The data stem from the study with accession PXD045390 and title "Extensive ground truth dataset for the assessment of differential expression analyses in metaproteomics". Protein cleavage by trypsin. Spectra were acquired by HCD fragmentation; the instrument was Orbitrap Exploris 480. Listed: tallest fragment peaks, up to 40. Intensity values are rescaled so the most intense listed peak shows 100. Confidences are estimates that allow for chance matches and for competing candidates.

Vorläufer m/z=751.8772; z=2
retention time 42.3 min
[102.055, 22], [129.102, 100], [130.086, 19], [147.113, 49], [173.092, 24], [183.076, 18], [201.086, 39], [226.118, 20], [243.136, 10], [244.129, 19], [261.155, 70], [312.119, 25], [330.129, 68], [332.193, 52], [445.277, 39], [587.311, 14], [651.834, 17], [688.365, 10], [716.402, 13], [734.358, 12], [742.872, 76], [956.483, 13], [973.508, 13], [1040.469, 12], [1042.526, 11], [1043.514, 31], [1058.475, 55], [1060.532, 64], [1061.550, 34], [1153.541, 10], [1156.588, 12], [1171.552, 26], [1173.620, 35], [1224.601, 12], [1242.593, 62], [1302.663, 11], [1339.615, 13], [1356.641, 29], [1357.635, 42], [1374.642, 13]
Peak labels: y1 147.113 | y2 261.155 | y3 332.193 | y4 445.277 | y6 716.402 | y8 973.508 | y9 1060.532 | y10 1173.620 | y10++ 587.311 | y11 1302.663 | y11++ 651.834 | b2 201.086 | b3 330.129 | b9 1058.475 | b10 1171.552 | b11 1242.593 | b12 1356.641 | y1-H2O 129.102 | y1-NH3 130.086 | y2-NH3 244.129 | y8-NH3 956.483 | y9-H2O 1042.526 | y9-NH3 1043.514 | y10-NH3 1156.588 | b2-H2O 183.076 | b3-H2O 312.119 | b9-H2O 1040.469 | b10-H2O 1153.541 | b12-NH3 1339.615 | a1 102.055 | a2 173.092 | parent-H2O++ 742.872 | b12 iso1 1357.635
Best hit: EAELSQERDIANK
Est. probability: 99%
Next best: none
Precursor error: +1.7 ppm
Intensity explained: 91%
Stretches of unproven order: E1-A2, Q6-E7, R8-D9